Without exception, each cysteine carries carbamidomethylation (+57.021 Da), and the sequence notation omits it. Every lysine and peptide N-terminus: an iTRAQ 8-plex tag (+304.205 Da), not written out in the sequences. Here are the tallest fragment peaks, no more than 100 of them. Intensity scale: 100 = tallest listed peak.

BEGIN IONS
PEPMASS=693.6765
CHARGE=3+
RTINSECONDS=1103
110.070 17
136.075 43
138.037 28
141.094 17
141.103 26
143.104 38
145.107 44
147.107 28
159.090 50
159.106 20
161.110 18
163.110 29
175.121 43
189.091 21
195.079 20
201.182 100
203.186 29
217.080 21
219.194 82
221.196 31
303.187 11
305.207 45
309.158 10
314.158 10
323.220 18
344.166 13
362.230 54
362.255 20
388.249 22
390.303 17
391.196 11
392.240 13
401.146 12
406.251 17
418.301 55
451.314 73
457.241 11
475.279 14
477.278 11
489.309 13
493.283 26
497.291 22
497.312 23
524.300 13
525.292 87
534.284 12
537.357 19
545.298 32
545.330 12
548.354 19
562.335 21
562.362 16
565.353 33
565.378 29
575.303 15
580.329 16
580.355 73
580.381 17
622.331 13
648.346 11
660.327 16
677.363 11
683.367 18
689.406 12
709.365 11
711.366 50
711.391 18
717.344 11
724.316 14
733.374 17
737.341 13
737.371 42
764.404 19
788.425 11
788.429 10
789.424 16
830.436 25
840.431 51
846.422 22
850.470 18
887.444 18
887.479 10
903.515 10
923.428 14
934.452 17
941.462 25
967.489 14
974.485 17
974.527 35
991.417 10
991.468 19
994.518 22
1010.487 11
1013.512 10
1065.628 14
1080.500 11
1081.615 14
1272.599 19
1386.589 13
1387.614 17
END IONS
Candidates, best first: {"GYWETSEDNIEK": "99%"}
Mods: only the fixed ones | Monoisotopic mass: 2078.0418 Da | Mass error: -16.4 ppm | Intensity explained: 23% | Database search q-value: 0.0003 | Neutral mass: 2078.008 Da
Marked peaks: 136.075 imm(Y); 159.090 imm(W); 362.230 b1; 451.314 y1; 497.291 a2; 525.292 b2; 562.335 y2-H2O; 580.355 y2; 683.367 a3; 711.366 b3; 941.462 b5; 1010.487 b6-H2O; 1386.589 b9

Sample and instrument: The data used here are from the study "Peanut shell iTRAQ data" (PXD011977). The sample under study is from Arachis hypogaea. Sample conditions: run type: fraction series; material: shell; extract: high-pH reversed-phase peptide fraction; itraq channels: mixed treatment conditions. The enzyme used for digestion was trypsin. Mass spectrometer used: TripleTOF 5600.